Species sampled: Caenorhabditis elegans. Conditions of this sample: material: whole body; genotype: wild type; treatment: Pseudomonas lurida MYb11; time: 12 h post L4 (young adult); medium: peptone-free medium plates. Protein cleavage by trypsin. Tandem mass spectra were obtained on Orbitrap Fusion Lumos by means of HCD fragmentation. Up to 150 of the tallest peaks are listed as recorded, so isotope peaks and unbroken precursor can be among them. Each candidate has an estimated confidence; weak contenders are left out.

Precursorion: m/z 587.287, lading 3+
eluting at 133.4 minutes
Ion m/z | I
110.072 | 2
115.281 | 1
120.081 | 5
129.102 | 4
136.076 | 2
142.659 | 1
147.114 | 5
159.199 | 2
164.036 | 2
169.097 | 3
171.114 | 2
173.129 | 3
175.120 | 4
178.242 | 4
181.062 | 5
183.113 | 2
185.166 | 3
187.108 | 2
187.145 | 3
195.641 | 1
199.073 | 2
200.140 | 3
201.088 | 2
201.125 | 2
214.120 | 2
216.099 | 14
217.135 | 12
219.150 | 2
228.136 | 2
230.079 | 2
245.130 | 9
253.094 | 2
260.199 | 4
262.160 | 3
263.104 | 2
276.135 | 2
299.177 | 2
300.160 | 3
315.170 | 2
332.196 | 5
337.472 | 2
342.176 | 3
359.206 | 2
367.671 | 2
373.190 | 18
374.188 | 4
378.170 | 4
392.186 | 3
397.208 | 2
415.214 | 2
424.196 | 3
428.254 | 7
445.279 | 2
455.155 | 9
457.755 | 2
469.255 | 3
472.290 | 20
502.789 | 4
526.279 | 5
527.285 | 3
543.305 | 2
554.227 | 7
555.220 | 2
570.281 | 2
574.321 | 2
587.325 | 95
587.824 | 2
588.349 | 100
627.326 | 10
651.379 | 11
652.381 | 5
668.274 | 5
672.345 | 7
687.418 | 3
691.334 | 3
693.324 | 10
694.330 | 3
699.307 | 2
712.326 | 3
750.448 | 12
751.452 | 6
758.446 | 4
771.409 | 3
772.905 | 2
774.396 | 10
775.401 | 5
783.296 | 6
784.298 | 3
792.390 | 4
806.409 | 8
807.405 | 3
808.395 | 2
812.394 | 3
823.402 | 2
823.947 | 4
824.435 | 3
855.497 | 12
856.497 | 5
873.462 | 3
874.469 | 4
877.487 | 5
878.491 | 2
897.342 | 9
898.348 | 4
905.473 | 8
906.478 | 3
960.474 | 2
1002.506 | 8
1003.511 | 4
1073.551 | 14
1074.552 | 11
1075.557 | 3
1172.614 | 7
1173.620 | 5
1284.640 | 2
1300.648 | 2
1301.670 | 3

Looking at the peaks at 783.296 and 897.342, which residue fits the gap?
A difference of 114.046 is observed; it matches asparagine (N), residue mass 114.043.

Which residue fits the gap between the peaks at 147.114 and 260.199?
The residue matching the gap of 113.085 is leucine or isoleucine (L/I), residue mass 113.084.

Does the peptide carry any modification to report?
No, none to report.

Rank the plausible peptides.
HDSDVNDNIVYDLLK, 99%

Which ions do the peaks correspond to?
110.072 -> immonium H, 129.102 -> y_1-H2O, 136.076 -> immonium Y, 147.114 -> y_1, 187.145 -> y_3++, 253.094 -> b_2, 260.199 -> y_2, 455.155 -> b_4, 554.227 -> b_5, 651.379 -> y_5, 652.381 -> y_5 isotope, 668.274 -> b_6, 750.448 -> y_6, 751.452 -> y_6 isotope, 783.296 -> b_7, 784.298 -> b_7 isotope, 897.342 -> b_8, 898.348 -> b_8 isotope

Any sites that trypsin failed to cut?
Missed sites: 0.

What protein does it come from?
Glutamate--cysteine ligase (gcs-1, Q20117), residues 593 to 607.

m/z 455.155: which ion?
The ion b_4 accounts for m/z 455.155: the first 4 residues (HDSD), charge 1+.

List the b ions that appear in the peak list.
b2, b4, b5, b6, b7 and b8.